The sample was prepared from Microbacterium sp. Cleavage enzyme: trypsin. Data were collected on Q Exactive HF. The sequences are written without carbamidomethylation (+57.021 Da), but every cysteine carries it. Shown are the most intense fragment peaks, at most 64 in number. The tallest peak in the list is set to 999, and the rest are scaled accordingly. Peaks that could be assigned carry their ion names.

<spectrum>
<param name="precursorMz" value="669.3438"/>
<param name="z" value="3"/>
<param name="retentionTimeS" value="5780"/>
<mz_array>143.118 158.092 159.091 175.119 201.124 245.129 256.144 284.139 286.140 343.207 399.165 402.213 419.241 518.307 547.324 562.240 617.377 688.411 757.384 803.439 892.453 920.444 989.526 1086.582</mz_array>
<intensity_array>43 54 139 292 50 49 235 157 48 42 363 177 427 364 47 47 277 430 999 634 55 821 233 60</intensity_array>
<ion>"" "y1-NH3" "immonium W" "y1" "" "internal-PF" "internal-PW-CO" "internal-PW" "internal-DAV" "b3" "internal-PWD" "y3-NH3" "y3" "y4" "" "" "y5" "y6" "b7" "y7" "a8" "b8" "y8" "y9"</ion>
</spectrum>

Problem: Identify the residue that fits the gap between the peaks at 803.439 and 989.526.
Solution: Delta = 186.087; match: tryptophan (W) (residue mass 186.079).

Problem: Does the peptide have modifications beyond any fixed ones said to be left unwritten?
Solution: No modification to report.

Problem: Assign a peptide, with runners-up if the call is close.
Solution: SVRDLADYPWDAVVPFR [99%]

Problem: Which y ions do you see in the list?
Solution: y1, y3, y4, y5, y6, y7, y8 and y9.